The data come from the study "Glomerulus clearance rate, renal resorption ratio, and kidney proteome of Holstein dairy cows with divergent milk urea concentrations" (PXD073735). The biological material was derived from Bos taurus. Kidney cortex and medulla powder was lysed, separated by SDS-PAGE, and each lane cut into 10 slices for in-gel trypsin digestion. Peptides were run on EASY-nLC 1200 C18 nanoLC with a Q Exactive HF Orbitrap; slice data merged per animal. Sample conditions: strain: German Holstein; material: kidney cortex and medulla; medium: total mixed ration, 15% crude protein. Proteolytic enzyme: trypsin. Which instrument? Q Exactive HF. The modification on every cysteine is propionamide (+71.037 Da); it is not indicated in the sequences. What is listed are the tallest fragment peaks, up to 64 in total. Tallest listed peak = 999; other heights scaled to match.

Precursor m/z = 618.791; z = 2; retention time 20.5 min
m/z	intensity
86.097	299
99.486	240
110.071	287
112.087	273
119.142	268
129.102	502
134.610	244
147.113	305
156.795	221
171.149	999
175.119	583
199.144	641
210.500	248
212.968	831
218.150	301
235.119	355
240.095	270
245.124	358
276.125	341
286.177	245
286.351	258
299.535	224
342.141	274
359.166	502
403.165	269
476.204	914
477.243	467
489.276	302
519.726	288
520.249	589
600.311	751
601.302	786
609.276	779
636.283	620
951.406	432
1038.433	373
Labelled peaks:
y1 +K	147.113
y2 +A	218.150
y6	636.283
y8 +PW[Dioxidation]	951.406
y8^2	476.204
y9 +S	1038.433
y9^2	519.726
b2 +VV	199.144
b3 +S	286.177
b5 +PW[Dioxidation]	601.302
y1-H2O	129.102
a2	171.149
Plausible peptides:
#1 VVSPW[Dioxidation]SSEDAK, 90%
Modifications: dioxidation on W5 | Formula: C53H81N13O21 | Calculated monoisotopic mass: 1235.5670 Da | Cleavages seen: 5 of 10 | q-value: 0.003 | Protein's organism: Bos taurus | Observed mass: 1235.567 Da | Residues whose order the peaks leave open: P4-W5, S6-D9